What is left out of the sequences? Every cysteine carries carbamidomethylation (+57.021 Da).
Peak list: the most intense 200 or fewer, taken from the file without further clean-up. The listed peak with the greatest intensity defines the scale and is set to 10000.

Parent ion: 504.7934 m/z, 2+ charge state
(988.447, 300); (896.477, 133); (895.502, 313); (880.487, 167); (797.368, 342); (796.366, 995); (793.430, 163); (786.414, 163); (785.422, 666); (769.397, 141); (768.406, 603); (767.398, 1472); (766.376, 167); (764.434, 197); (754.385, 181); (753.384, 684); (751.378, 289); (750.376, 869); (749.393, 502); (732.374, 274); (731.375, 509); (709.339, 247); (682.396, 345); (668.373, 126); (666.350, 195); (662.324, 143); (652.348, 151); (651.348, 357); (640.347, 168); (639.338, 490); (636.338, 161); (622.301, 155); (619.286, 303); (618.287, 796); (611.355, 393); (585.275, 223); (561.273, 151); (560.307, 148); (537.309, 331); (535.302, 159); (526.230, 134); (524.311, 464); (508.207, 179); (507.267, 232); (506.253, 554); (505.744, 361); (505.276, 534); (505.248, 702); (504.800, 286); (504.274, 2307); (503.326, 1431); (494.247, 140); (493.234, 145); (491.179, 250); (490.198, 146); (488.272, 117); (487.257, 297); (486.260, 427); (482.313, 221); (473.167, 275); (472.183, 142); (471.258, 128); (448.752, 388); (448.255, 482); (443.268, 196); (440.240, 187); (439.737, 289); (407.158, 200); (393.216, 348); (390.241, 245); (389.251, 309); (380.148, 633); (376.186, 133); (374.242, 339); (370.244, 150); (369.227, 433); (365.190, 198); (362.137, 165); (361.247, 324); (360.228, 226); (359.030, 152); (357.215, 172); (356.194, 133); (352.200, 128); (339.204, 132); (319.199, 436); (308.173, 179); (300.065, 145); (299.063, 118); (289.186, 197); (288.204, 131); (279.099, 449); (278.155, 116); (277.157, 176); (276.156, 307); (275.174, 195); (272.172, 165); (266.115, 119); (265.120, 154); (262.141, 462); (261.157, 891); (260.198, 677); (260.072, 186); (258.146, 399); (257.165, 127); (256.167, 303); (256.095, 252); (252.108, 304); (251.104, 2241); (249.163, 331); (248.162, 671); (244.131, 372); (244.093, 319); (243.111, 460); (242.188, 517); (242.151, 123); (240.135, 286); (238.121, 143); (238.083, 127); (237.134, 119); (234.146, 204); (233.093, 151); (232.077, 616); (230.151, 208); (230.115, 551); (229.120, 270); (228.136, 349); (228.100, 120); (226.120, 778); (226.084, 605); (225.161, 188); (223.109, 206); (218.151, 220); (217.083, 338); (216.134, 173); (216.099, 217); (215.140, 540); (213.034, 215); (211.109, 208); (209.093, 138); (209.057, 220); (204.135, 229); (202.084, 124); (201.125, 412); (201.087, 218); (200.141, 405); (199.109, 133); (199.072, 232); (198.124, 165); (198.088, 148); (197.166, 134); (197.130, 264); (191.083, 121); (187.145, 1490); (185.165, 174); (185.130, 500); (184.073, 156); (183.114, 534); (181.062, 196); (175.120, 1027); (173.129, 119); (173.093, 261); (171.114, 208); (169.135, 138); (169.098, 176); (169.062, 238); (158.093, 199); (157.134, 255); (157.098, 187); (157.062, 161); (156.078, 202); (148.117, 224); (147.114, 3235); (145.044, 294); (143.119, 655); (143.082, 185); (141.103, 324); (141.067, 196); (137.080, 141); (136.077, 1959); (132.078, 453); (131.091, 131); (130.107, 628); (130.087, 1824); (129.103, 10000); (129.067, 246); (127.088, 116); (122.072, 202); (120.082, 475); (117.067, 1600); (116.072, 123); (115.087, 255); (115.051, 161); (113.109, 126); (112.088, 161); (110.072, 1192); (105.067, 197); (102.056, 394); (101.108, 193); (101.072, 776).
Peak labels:
101.072 → immonium Q
101.108 → immonium K
129.103 → y1-H2O+
130.087 → y1-NH3+
130.107 → y1-H2O+ 13C
131.091 → y1-NH3+ 13C
136.077 → immonium Y
137.080 → immonium Y 13C
147.114 → y1+
148.117 → y1+ 13C
225.161 → b2-NH3+
242.188 → b2+
260.198 → y2+
361.247 → y3+
362.137 → int(DYT-H2O)
370.244 → b3+
380.148 → int(DYT)
407.158 → int(QDY)
439.737 → y7-NH3++
440.240 → y7-NH3++ 13C
448.255 → y7++
448.752 → y7++ 13C
493.234 → int(DYTL)
508.207 → int(QDYT)
524.311 → y4+
639.338 → y5+
640.347 → y5+ 13C
731.375 → b6-H2O+
732.374 → b6-H2O+ 13C
749.393 → b6+
750.376 → y6-NH3+
751.378 → y6-NH3+ 13C
767.398 → y6+
768.406 → y6+ 13C
895.502 → y7+
Call: LKQDYTLK
Posterior probability: 99%
Chemical formula: C46H77N11O14
Calculated monoisotopic mass: 1007.5651 Da
Matched intensity: 35%
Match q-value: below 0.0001
Source protein: SAM complex subunit (SAM37, Q5ALP4)
Location: 309-316
Protein's organism: Candida albicans
Observed mass: 1007.572 Da
Stretches of unproven order: none
Likely co-fragmented peptide: NQLYQAAAK (2+), giving y2+ 218.151, b2+ 243.111, y3+ 289.186, b3+ 356.194, y4+ 360.228, y6+ 651.348, y7+ 764.434

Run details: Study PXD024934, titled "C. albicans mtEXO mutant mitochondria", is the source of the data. Sample organism: Candida albicans. Recorded for this sample: material: isolated mitochondria; extract: FASP trypsin digest. The proteins underwent trypsin digestion. The instrument in this experiment was LTQ Orbitrap Elite; ions were fragmented by HCD.